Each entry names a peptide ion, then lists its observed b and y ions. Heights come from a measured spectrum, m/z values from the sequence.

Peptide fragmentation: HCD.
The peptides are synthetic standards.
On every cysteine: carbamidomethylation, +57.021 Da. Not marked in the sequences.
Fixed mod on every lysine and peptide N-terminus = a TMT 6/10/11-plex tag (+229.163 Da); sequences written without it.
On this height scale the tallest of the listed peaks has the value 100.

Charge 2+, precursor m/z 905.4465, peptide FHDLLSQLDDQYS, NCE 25
269.113:8 y2
377.239:2 b1
397.172:5 y3
471.766:2 b6++
512.199:2 y4
514.298:5 b2
535.795:18 b7++
592.337:16 b8++
627.226:2 y5
629.324:12 b3
649.851:26 b9++
707.364:50 b10++
740.310:4 y6
742.409:13 b4
771.393:100 b11++
852.925:42 b12++
855.493:34 b5
868.368:2 y7
942.525:11 b6
955.400:4 y8
1068.484:1 y9
1070.583:14 b7
1183.667:12 b8
1298.694:9 b9
1413.721:9 b10
1541.780:4 b11

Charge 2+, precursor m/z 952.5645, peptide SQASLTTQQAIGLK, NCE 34
317.202:21 b1
376.276:66 y1
445.261:36 b2
489.360:21 y2
516.298:31 b3
546.381:100 y3
603.330:44 b4
659.465:32 y4
716.414:35 b5
730.502:29 y5
817.462:27 b6
858.561:16 y6
918.509:15 b7
986.620:13 y7
1046.568:18 b8
1087.667:15 y8
1174.627:21 b9
1188.715:19 y9
1245.664:25 b10
1301.799:5 y10
1358.748:18 b11
1388.831:12 y11
1415.769:9 b12
1459.868:7 y12
1528.853:8 b13

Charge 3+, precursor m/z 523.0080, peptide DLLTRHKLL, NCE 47
132.102:6 y1
345.197:100 b1
370.255:5 y4++
414.761:10 b5++
458.281:92 b2
483.290:14 b6++
555.371:15 y7++
571.365:59 b3
602.444:27 y3
611.914:13 y8++
672.413:19 b4
739.503:15 y4
965.573:9 b6

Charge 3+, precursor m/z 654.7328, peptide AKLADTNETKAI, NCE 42
132.102:3 y1
301.207:13 b1
329.736:17 b2++
386.278:16 b3++
421.797:15 b4++
479.310:100 b5++
529.834:9 b6++
560.397:18 y3
586.856:19 b7++
651.377:21 b8++
658.465:9 b2
661.445:24 y4
701.901:11 b9++
771.549:4 b3
790.487:10 y5
831.496:3 y11++
842.586:4 b4
904.530:27 y6
957.613:14 b5
1005.578:17 y7
1120.605:5 y8
1172.704:3 b7
1191.642:6 y9
1301.747:4 b8
1304.726:4 y10
1402.794:2 b9

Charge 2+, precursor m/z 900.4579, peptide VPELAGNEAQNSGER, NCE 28
175.119:6 y1
329.239:100 b1
361.183:1 y3
448.215:2 y4
555.334:7 b3
562.258:1 y5
668.418:5 b4
690.317:2 y6
736.342:19 y14++
739.455:4 b5
761.354:7 y7
796.477:1 b6
890.396:2 y8
1004.439:1 y9
1039.562:4 b8
1061.461:7 y10
1110.599:2 b9
1132.498:7 y11
1238.658:2 b10
1245.582:7 y12
1374.624:2 y13
1471.677:66 y14
1625.797:2 b14